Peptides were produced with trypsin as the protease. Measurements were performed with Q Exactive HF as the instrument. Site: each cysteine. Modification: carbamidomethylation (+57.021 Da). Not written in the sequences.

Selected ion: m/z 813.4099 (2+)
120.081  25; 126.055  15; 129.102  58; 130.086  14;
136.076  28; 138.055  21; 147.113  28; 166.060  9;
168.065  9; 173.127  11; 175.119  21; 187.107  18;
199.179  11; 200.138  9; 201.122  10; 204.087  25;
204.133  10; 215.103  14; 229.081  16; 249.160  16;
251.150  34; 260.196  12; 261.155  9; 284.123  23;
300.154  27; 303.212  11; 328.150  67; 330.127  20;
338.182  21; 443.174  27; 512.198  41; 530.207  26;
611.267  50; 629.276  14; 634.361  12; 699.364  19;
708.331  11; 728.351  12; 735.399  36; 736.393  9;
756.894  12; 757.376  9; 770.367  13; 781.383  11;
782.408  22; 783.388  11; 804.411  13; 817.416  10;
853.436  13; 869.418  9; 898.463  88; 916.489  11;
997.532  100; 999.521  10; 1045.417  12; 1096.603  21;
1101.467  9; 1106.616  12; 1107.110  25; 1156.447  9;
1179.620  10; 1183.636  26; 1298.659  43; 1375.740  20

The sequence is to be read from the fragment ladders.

The precursor at m/z 813.4099, charge 2+, has a neutral mass of 1624.805 Da.

y ladder (C-terminus first), start = water + proton (19.018):
y1 147.113: +128.095 = K
y2 303.212: +156.099 = R
y? 634.361: +331.149 = a gap (residues unknown)
y? 735.399: +101.038 = T
y? 898.463: +163.064 = Y
y? 997.532: +99.069 = V
y? 1096.603: +99.071 = V
y? 1183.636: +87.033 = S
y? 1298.659: +115.023 = D
Between the last y ion and the whole peptide (MH+): 327.15 = a gap (residues unknown)

The b series goes from the N-terminus, and its starting value is a proton (1.007):
b2 229.081: +228.074 = a gap consistent with M + P, or N + N
b3 328.150: +99.069 = V
b4 443.174: +115.024 = D
b5 530.207: +87.033 = S
b6 629.276: +99.069 = V
b7 728.351: +99.075 = V

Together the steps give [228.074]VDSVVYT[331.149]RK, with each open stretch written as its mass.

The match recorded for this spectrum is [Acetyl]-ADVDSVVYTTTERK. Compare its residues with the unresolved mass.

228.074 Da is [Acetyl]-AD, whose residues add up to 228.075.
331.149 Da is TTE, whose residues add up to 331.138.
Total: 1624.794 Da calculated, 1624.805 Da from the precursor.

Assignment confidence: 0.90
Ion assignments: 997.532 (y8); 898.463 (y7); 328.150 (b3); 129.102 (y1-H2O); 611.267 (b6-H2O); 1298.659 (y11); 512.198 (b5-H2O); 735.399 (y6); 136.076 (imm Y); 147.113 (y1); 443.174 (b4); 300.154 (a3); 1183.636 (y10); 530.207 (b5); 1096.603 (y9); 330.127 (int(DVD)); 699.364 (y12^2+); 187.107 (int(SV)); 229.081 (b2); 130.086 (y1-NH3); 215.103 (int(DV)); 629.276 (b6); 804.411 (precursor-H2O^2+); 728.351 (b7); 634.361 (y5); 756.894 (y13^2+); 303.212 (y2)